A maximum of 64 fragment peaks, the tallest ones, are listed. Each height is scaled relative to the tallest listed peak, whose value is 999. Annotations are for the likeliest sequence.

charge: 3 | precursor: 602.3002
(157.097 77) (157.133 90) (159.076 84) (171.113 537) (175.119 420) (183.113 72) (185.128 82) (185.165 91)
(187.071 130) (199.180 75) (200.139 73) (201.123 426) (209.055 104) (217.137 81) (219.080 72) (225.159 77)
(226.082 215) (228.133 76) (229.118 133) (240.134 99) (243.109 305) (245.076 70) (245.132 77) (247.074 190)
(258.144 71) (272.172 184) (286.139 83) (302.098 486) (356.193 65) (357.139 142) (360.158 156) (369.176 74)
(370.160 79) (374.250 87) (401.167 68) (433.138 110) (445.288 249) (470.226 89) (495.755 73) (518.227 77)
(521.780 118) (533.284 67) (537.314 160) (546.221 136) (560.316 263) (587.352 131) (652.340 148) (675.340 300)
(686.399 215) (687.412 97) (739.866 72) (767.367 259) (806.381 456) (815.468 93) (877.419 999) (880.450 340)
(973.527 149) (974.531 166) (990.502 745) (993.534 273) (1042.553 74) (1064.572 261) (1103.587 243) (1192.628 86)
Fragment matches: y1 +R (175.119) | y3 +AK (374.250) | y4 +A (445.288) | y5 +D (560.316) | y6 +D (675.340) | y7 +M (806.381) | y8 +A (877.419) | y9 +L (990.502) | y9^2 (495.755) | y10 +L (1103.587) | b2 +GL (171.113) | int. VGE (286.139) | int. GED (302.098) | int. DML (360.158) | int. VGED (401.167) | int. GEDM (433.138)
Sequences that fit: {"GLVGEDMLLAMDDAAKR": "very high"}
Mods: none | Elemental formula: C75H129N21O26S2 | Calculated monoisotopic mass: 1803.8859 Da | Precursor mass error: -3.9 ppm | Explained intensity: 45% | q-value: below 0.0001 | From protein: Heparinase II/III-like C-terminal domain-containing protein (SPO3375, Q5LN37)
Further peaks fit a co-eluting peptide: NQLGSLQALLDDYKAR/3 at m/z 602.32, with b2 (243.109) | b3 (356.193) | y4 (537.314) | y5 (652.340) | y6 (767.367) | y7 (880.450) | y8 (993.534) | y9 (1064.572) | y10 (1192.628)

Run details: Species in the dataset: Alteromonas macleodii and Ruegeria pomeroyi DSS-3. Conditions of this sample: strain: DSS-3; material: cells; medium: glucose + acetate. Digested with trypsin. The experiment used Orbitrap Fusion as its mass spectrometer.